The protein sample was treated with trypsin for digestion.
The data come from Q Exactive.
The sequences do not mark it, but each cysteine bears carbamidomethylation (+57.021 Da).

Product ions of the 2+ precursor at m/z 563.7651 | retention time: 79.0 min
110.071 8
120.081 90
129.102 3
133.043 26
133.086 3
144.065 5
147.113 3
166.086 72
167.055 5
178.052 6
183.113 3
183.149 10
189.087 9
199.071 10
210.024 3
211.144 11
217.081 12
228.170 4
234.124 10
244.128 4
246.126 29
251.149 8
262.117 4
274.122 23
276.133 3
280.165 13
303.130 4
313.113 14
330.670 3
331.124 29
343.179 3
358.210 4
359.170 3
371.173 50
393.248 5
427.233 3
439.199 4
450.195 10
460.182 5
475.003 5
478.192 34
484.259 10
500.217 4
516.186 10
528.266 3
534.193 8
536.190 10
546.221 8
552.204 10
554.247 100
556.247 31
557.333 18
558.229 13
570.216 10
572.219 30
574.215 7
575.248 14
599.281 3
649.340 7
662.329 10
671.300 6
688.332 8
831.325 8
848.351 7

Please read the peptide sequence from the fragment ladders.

The precursor at m/z 563.7651 with charge 2+ has a neutral mass of 1125.516 Da.

Reading the y ions from the C-terminus, with water plus a proton (19.018) as the start:
y1 166.086: +147.068 = F
y3 439.199: +273.113 = possibly C(+57.02) + L/I, or S + W (order not shown)
y5 649.340: +210.141 = possibly L/I + P (order not shown)
The last y ion falls 477.18 short of MH+, which corresponds to a gap, left open

b ions: N-terminus first, starting mass one proton (1.007):
b2 217.081: +216.074 = possibly D + T, or E + S (order not shown)
b3 331.124: +114.043 = N
b4 478.192: +147.068 = F
b5 575.248: +97.056 = P
b6 688.332: +113.084 = L/I
b7 848.351: +160.019 = C(+57.02)
MH+ minus water minus the last b ion: 260.16 = possibly F + L/I (order not shown)

Given the precursor mass, the b ion at 848.351 and the y ion at 166.086 break bonds that are 113.09 apart: L/I

These singly charged ions give only part of the sequence: <216.074>NFPLCLF. Read L as L or I.

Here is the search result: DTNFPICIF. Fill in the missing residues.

- DT: calculated 216.075, observed 216.074
The whole peptide comes to 1125.516 Da, against 1125.516 measured.

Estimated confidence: secure
Peaks accounted for: 166.086 = y1, 439.199 = y3, 649.340 = y5, 217.081 = b2, 331.124 = b3, 478.192 = b4, 575.248 = b5, 688.332 = b6, 848.351 = b7, 199.071 = b2-H2O, 313.113 = b3-H2O, 460.182 = b4-H2O, 558.229 = b5-NH3, 671.300 = b6-NH3, 831.325 = b7-NH3, 189.087 = a2, 303.130 = a3, 450.195 = a4, 358.210 = internal FPI, 359.170 = internal NFP, 371.173 = internal PIC, 484.259 = internal PICI, 120.081 = imm. F, 133.043 = imm. C(cam)